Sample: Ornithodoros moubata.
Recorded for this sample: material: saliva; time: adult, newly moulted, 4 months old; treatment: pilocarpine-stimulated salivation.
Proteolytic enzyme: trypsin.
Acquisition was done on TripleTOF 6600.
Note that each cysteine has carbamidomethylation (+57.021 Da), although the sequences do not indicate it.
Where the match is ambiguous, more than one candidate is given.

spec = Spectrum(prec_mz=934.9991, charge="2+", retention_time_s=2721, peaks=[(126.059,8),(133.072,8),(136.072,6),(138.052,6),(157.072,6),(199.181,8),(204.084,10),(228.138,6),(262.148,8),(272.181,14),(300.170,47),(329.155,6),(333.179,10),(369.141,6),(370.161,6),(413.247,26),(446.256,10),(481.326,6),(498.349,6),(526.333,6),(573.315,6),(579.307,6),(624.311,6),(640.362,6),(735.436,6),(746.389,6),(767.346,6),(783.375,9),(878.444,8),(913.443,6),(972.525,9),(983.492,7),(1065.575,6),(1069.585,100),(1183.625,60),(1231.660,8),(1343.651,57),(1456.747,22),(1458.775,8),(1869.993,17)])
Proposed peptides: {"WLLLCNPNLADLIADK": "99%"}
Theoretical neutral mass: 1867.9866 Da
Error: -1.6 ppm
Cleavages seen: 9 of 15
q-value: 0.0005
Source protein: Alpha-1,4 glucan phosphorylase (A0A1Z5L6T1)
Residues: 193-208
Protein's organism: Ornithodoros moubata
Precursor neutral mass: 1867.984 Da
Peaks accounted for:
- y2, 262.148
- a2, 272.181
- b2, 300.170
- y3, 333.179
- b3, 413.247
- y4, 446.256
- b4, 526.333
- b6-NH3, 783.375
- y9, 972.525
- y10, 1069.585
- y11, 1183.625
- y12, 1343.651
- y13, 1456.747